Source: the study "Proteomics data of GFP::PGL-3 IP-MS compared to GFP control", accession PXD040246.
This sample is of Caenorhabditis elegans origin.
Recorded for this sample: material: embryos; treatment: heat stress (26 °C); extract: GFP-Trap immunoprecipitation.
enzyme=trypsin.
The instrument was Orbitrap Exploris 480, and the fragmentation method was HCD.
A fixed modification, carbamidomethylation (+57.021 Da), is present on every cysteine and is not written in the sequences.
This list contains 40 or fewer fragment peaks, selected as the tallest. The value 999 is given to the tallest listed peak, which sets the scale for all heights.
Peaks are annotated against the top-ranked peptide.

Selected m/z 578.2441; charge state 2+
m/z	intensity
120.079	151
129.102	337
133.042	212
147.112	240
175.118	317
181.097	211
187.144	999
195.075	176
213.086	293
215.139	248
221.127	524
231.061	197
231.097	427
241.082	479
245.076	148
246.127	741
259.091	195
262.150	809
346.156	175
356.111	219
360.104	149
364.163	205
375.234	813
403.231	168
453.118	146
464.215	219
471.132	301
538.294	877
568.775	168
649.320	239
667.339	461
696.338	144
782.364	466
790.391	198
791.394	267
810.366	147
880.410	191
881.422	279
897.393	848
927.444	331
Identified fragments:
y1 +R	175.118
y2 +S	262.150
y3 +I	375.234
y4 +Y	538.294
y5 +E	667.339
y6 +D	782.364
y7 +D	897.393
b2 +EE	259.091
b2-H2O	241.082
b3-H2O	356.111
b4-H2O	471.132
a2	231.097
DD internal	231.061
ED internal	245.076
EDD internal	360.104
Candidates:
#1 EEDDEYISR (0.99)
PTMs: none; Elemental formula: C47H70N12O22; Precursor mass error: +0.8 ppm; Share of listed intensity explained: 49%